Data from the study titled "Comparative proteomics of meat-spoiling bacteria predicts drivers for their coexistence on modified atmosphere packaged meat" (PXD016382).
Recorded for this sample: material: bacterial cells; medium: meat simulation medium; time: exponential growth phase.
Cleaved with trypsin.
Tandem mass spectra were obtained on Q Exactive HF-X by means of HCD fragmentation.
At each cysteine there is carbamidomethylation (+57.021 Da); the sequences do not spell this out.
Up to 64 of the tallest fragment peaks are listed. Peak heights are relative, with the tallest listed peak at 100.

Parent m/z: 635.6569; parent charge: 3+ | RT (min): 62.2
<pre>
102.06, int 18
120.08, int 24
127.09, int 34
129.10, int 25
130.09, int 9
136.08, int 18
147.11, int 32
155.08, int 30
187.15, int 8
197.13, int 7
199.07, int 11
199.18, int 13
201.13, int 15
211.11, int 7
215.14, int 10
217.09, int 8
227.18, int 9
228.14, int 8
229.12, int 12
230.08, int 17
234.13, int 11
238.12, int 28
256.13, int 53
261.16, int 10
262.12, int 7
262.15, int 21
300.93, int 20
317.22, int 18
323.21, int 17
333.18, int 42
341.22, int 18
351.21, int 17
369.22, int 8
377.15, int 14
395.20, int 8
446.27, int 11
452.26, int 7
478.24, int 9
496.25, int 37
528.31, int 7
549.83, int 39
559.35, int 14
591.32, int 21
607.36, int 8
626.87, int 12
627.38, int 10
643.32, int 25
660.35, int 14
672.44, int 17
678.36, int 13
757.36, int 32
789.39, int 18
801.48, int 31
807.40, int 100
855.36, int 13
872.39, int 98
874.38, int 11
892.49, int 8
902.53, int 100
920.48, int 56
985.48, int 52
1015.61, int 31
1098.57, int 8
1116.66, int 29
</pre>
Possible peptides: {"KFDSLSELLDNFYADK": "99%"}
PTMs: none
Theoretical neutral mass: 1903.9204 Da
Mass error: +15.0 ppm
Protein match: Rqc2 homolog RqcH (fbnA, A0A1D2KVW8)
Protein's organism: Brochothrix thermosphacta
Precursor neutral mass: 1903.949 Da
Residues the ladder does not order: K1-S4
Peak assignments: 807.40 -> b7; 872.39 -> y7; 920.48 -> b8; 985.48 -> y8; 333.18 -> y3; 496.25 -> y4; 757.36 -> y6; 147.11 -> y1; 129.10 -> y1-H2O; 643.32 -> y5; 120.08 -> immonium F; 262.15 -> y2; 591.32 -> b5; 136.08 -> immonium Y; 789.39 -> b7-H2O; 102.06 -> immonium E; 230.08 -> internal DN; 201.13 -> internal SL; 377.15 -> internal DNF; 660.35 -> b6-H2O; 199.18 -> internal LL-CO; 678.36 -> b6; 855.36 -> y7-NH3; 229.12 -> internal LD; 199.07 -> internal SE-H2O; 234.13 -> internal NF-CO; 478.24 -> b4; 130.09 -> y1-NH3; 227.18 -> internal LL; 395.20 -> b7-H2O++; 892.49 -> a8; 217.09 -> internal SE; 1098.57 -> y9; 262.12 -> internal NF